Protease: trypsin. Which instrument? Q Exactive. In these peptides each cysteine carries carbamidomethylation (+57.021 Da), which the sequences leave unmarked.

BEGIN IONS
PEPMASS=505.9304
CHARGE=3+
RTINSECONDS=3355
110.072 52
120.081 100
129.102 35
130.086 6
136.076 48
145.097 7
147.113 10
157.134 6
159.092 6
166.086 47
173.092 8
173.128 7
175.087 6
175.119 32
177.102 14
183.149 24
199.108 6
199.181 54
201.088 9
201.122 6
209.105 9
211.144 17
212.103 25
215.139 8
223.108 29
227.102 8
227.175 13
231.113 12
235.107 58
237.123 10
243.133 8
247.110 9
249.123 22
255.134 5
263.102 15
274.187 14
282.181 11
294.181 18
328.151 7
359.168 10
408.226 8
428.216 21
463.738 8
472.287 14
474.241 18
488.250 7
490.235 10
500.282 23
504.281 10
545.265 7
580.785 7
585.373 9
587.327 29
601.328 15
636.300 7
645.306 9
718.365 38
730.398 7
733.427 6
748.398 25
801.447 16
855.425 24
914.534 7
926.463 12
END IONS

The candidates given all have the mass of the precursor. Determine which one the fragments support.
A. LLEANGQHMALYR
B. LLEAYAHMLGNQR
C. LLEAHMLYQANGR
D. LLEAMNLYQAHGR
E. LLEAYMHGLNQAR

B fits best.

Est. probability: 0.99
What each peak is: y1 = 175.12 | y4 = 474.24 | y5 = 587.33 | y6 = 718.37 | y7 = 855.43 | y7(2+) = 428.22 | y8 = 926.46 | y8(2+) = 463.74 | y9(2+) = 545.27 | y10(2+) = 580.79 | y11(2+) = 645.31 | b2 = 227.18 | y11-H2O(2+) = 636.30 | a2 = 199.18 | imm H = 110.07 | imm Y = 136.08